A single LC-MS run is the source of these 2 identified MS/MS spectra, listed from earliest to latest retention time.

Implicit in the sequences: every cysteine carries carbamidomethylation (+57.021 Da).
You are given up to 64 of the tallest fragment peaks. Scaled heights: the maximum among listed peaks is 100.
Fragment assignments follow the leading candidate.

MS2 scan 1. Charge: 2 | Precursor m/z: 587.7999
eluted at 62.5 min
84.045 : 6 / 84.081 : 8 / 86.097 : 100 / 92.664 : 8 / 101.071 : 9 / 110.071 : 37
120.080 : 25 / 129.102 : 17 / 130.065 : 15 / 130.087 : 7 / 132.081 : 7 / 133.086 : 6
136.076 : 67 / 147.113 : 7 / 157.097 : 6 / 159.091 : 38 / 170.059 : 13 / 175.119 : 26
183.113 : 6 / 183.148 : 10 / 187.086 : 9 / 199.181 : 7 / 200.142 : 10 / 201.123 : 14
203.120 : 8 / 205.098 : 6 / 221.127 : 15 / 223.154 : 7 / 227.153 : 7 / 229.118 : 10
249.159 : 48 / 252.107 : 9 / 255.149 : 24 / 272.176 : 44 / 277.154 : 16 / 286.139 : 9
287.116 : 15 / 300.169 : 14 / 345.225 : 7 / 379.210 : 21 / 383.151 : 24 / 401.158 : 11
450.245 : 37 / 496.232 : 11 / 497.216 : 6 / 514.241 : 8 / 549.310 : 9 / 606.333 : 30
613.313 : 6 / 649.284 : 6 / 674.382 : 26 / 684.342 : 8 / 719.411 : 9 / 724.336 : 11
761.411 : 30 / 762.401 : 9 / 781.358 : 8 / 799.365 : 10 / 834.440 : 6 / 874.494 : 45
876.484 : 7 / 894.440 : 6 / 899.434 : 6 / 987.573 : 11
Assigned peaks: 287.12 -> y2, 401.16 -> y3, 514.24 -> y4, 613.31 -> y5, 684.34 -> y6, 799.37 -> y7, 277.15 -> b2, 496.23 -> y4-18, 497.22 -> y4-17, 781.36 -> y7-18, 249.16 -> a2, 286.14 -> int VDA, 86.10 -> imm. L/I, 110.07 -> imm. H, 136.08 -> imm. Y
Proposed sequence: IYVDAVINHM
Estimated confidence: strong

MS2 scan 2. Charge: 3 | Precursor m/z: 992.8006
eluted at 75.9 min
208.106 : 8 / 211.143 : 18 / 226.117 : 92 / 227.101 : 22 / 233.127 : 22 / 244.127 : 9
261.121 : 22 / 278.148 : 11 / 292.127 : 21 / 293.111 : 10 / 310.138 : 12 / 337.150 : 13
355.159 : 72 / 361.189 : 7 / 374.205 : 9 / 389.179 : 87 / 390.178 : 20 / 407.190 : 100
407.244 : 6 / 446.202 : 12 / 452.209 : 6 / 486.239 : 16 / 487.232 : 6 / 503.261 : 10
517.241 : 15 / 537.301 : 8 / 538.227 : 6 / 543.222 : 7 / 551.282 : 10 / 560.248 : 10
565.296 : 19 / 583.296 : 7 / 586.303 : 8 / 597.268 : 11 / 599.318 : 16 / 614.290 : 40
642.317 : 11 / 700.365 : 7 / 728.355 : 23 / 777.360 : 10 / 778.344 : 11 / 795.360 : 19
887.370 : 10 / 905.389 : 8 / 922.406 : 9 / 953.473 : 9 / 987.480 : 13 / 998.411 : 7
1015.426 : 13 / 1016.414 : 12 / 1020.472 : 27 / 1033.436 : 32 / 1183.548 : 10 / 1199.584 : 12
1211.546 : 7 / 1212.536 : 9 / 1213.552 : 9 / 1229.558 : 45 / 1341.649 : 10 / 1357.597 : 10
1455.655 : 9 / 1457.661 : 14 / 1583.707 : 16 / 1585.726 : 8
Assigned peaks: 310.14 -> y2, 407.19 -> y3, 795.36 -> y6, 1020.47 -> y8, 1033.44 -> b9, 1229.56 -> b11, 1455.66 -> b13, 1583.71 -> b14, 292.13 -> y2-18, 293.11 -> y2-17, 389.18 -> y3-18, 517.24 -> y4-18, 778.34 -> y6-17, 887.37 -> b8-18, 1015.43 -> b9-18, 1016.41 -> b9-17, 1211.55 -> b11-18, 1212.54 -> b11-17, 337.15 -> int PEQ-18, 355.16 -> int PEQ, 374.21 -> int PLY, 446.20 -> int GPYQ, 452.21 -> int PEQP, 551.28 -> int PVPEQ, 565.30 -> int PEQPL, 599.32 -> int PLYPQ, 614.29 -> int PQPYQ, 728.36 -> int PEQPLY
Proposed sequence: FGYGYGPYQPVPEQPLYPQPYQPQY
Estimated confidence: strong

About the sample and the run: Source organism: Homo sapiens. Recorded for this sample: material: saliva. Protein digestion was performed with trypsin. The instrument in this experiment was Q Exactive; ions were fragmented by HCD.